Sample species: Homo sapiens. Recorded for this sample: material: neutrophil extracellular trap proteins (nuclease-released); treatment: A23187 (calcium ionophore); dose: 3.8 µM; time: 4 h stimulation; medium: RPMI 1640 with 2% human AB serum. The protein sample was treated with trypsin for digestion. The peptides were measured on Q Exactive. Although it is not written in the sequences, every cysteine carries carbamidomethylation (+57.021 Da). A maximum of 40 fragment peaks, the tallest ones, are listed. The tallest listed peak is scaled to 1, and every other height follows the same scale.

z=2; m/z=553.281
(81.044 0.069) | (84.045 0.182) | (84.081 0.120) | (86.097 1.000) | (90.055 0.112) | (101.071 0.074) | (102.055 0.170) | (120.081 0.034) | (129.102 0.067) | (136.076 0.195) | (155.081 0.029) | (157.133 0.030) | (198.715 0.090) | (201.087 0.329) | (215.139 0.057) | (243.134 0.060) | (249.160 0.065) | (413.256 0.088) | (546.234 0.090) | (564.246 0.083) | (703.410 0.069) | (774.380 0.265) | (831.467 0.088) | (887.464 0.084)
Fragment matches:
- y1 +A, 90.055
- b5, 564.246
- b7 +PL, 774.380
- b8 +L, 887.464
- y2-H2O, 201.087
- b5-H2O, 546.234
- LE-CO internal, 215.139
- LE internal, 243.134
- imm. E-H2O, 84.045
- imm. K-NH3, 84.081
- imm. L/I, 86.097
- imm. E, 102.055
Call: KCSTSPLLEA
Confidence in the match: 90%
Lower-ranked matches: -
Mods: only the fixed ones; Monoisotopic mass: 1104.5485 Da; Bonds covered: 4 of 9; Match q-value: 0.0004; From protein: Lactotransferrin (LTF, P02788); Residues: 695-704; Protein's organism: Homo sapiens; Observed mass: 1104.547 Da; Cleavage: one end was not made by the enzyme; Order not fixed by the main ion series: K1-S5, P6-L7